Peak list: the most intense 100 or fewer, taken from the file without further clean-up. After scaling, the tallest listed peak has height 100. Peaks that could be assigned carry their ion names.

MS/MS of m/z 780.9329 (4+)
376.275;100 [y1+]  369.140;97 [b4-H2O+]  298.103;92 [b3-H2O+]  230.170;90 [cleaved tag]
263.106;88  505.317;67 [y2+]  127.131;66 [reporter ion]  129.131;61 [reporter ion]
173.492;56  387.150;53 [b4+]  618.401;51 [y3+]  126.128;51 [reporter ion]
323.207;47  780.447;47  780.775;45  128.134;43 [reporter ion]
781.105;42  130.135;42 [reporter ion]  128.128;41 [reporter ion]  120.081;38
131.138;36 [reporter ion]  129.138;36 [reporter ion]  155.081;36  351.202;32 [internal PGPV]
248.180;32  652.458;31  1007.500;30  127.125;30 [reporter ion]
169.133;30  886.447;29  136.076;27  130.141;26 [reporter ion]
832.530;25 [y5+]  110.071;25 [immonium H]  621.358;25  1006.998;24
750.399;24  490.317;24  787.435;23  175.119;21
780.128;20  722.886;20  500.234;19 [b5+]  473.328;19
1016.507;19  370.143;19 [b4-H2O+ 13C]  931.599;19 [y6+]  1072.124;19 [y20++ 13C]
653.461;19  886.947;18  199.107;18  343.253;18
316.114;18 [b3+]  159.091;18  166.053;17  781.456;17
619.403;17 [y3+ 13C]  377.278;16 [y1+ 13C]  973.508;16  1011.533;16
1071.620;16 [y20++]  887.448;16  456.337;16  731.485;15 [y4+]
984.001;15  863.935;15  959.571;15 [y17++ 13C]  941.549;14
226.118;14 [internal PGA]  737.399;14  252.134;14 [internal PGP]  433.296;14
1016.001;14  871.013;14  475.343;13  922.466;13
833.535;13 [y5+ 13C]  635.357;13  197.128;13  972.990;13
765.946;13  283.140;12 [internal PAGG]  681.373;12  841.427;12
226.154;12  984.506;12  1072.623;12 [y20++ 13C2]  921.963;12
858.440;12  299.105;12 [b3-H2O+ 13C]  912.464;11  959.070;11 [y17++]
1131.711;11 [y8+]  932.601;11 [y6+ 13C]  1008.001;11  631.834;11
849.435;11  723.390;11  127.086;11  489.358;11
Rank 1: [Acetyl]-GESALEPGPVPGAPAGGPVHAVTVVTLLEK[TMT6plex] (confidence 90%)
Chemical formula: C138[13C]4H231N34[15N]O43
Error: -1.4 ppm
Bonds covered: 12 of 29
Neutral mass: 3119.702 Da
Order not shown by the fragments: G1-S3, E6-V10, P11-A13, P14-V22, T23-V24

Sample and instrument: Species of origin: Sus scrofa domesticus. Sample details: strain: Large White; material: myocardial tissue. The digestion used trypsin. For these measurements the instrument was Orbitrap Fusion and fragmentation was done by HCD.